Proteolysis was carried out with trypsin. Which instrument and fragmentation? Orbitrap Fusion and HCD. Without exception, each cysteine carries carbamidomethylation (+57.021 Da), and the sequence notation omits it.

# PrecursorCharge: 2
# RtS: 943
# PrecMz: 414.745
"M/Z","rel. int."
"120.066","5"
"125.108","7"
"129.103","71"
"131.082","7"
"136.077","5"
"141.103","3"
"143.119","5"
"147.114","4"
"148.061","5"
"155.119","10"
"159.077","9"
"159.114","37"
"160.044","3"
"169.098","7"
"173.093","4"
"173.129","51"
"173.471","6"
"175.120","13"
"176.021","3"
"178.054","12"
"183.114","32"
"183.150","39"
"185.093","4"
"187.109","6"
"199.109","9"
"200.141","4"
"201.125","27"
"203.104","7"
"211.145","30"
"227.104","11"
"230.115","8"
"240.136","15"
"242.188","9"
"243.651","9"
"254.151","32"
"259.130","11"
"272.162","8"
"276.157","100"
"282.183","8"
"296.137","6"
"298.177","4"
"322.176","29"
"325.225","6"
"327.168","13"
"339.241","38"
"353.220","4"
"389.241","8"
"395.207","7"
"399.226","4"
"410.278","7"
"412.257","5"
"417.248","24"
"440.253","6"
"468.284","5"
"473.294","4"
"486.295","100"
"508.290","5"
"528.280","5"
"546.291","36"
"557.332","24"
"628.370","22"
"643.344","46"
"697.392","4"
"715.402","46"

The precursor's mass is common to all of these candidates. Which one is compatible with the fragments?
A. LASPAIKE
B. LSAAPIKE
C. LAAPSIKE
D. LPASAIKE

The answer is B.

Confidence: very strong, 99%
Ion assignments:
* 276.157 = y2
* 486.295 = y4
* 173.129 = a2
* 715.402 = y7
* 183.150 = int(PI-CO)
* 339.241 = int(PIK)
* 183.114 = b2-H2O
* 254.151 = b3-H2O
* 211.145 = int(PI)
* 201.125 = b2
* 557.332 = y5
* 628.370 = y6
* 240.136 = int(AAP)
* 327.168 = int(SAAP)
* 259.130 = y2-NH3
* 242.188 = int(IK)
* 243.651 = y4^2+
* 159.077 = int(SA)
* 230.115 = int(SAA)
* 272.162 = b3
* 389.241 = y3
* 282.183 = int(API)
* 131.082 = int(SA-CO)
* 410.278 = int(APIK)
* 169.098 = int(AP)
* 440.253 = b5
* 468.284 = y4-H2O
* 148.061 = y1
* 412.257 = a5
* 697.392 = y7-H2O
* 353.220 = int(AAPI)
* 141.103 = int(AP-CO)